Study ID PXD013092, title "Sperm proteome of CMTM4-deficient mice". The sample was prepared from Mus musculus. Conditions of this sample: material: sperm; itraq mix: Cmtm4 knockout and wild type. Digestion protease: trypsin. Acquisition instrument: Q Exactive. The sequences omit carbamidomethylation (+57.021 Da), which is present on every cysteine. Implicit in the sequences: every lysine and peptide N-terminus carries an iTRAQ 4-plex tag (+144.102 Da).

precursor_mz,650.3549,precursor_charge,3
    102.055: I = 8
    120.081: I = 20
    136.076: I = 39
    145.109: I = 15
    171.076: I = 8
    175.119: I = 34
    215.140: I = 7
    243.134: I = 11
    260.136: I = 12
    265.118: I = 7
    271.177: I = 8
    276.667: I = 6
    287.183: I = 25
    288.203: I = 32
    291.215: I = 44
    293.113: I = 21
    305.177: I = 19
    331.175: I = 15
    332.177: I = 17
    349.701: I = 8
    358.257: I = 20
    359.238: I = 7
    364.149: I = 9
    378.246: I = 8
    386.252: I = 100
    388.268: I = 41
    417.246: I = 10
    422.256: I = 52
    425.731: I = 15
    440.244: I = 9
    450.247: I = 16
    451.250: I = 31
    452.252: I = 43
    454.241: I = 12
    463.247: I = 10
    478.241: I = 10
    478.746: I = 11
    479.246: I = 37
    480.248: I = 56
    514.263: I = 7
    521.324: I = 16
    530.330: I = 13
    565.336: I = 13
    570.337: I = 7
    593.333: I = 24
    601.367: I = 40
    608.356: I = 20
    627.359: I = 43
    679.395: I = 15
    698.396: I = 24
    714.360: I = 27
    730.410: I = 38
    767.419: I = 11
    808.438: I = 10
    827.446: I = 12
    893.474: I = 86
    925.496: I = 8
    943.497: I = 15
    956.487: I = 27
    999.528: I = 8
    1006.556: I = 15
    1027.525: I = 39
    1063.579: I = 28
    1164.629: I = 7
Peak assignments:
- 175.119: y1
- 288.203: y2
- 417.246: y3
- 530.330: y4
- 601.367: y5
- 730.410: y6
- 893.474: y7
- 1006.556: y8
- 1063.579: y9
- 1164.629: y10
- 287.183: b2
- 386.252: b3
- 570.337: b5
- 627.359: b6
- 698.396: b7
- 943.497: b10
- 271.177: y2-NH3
- 767.419: b8-H2O
- 358.257: a3
- 215.140: int. LE-CO
- 243.134: int. LE
- 265.118: int. YE-CO
- 293.113: int. YE
- 364.149: int. YEA
- 102.055: imm E
- 136.076: imm Y
- 145.109: cleaved tag
Proposed peptides:
* AAVPSGASTGIYEALELR, probability 99%
Modifications: only the fixed ones
Calculated monoisotopic mass: 1948.0387 Da
Precursor mass error: +2.1 ppm
Share of listed intensity explained: 48%
Cleavages seen: 15 of 17
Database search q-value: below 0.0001
Measured neutral mass: 1948.043 Da
Order not fixed by the main ion series: A1-A2, P4-S5